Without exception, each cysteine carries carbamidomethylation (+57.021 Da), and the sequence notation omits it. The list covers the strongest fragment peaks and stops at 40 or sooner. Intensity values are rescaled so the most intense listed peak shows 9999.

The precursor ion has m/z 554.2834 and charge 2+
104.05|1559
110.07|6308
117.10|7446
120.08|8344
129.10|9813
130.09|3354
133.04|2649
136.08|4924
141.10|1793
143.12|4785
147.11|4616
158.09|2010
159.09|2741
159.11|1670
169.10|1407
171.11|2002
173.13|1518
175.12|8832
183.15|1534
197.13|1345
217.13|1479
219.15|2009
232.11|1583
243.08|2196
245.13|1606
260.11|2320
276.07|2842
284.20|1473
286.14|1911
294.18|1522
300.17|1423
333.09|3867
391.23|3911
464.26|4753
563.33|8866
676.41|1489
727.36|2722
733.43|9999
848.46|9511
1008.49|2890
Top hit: VCDGIVFAAR
Posterior probability: 99%
Chemical formula: C48H78N14O14S
Error: -1.8 ppm
Intensity explained: 54%
Backbone bonds with an ion: 7 of 9
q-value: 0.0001
Protein: Uncharacterized protein (NCU07409, Q7S0U6)
Organism: Neurospora crassa
Neutral mass: 1106.552 Da
Residues whose order the peaks leave open: F7-A9
Fragment ions: 120.08 [immonium F], 133.04 [immonium C(cam)], 143.12 [int. GI-CO], 158.09 [y1-NH3+], 171.11 [int. GI], 175.12 [y1+], 232.11 [a2+], 260.11 [b2+], 276.07 [int. CD], 286.14 [int. DGI], 300.17 [y3-NH3+], 333.09 [int. CDG], 464.26 [y4+], 563.33 [y5+], 676.41 [y6+], 733.43 [y7+], 848.46 [y8+], 1008.49 [y9+]

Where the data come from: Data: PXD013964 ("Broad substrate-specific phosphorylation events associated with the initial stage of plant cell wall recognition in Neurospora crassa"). The origin of the sample is Neurospora crassa. Recorded for this sample: strain: FGSC 2489; genotype: wild type; medium: Vogel's salts, pre-grown on 2% sucrose; treatment: glucomannodextrins; dose: 2 mM; time: 2 minute. The protease used was trypsin. Instrument for these spectra: Q Exactive.